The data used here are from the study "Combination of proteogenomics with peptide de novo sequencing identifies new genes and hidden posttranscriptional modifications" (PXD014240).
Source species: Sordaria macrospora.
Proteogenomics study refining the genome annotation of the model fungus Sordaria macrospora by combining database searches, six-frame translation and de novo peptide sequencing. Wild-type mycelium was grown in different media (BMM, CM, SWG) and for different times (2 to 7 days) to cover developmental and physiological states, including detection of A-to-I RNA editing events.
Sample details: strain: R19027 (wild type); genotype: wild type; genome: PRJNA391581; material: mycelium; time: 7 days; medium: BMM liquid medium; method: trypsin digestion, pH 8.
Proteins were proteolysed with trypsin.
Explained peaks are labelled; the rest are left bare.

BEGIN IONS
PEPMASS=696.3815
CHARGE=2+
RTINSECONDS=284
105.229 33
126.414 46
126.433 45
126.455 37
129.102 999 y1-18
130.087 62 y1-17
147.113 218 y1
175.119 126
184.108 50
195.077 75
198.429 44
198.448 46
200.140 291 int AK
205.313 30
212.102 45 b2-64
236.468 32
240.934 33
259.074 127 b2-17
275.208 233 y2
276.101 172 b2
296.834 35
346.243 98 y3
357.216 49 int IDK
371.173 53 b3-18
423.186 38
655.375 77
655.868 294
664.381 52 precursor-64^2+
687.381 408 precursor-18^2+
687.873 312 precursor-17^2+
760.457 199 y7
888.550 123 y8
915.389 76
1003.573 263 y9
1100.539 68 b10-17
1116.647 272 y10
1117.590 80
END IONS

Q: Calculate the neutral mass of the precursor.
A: Evaluating 2 × (m/z − 1.00728) gives 1390.748 Da.

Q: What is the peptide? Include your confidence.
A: {"QM(ox)IDKEATIAKK": "99%"}

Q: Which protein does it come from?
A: MPN domain-containing protein (SMACR_01502, A0A8S8ZL55), residues 303 to 314.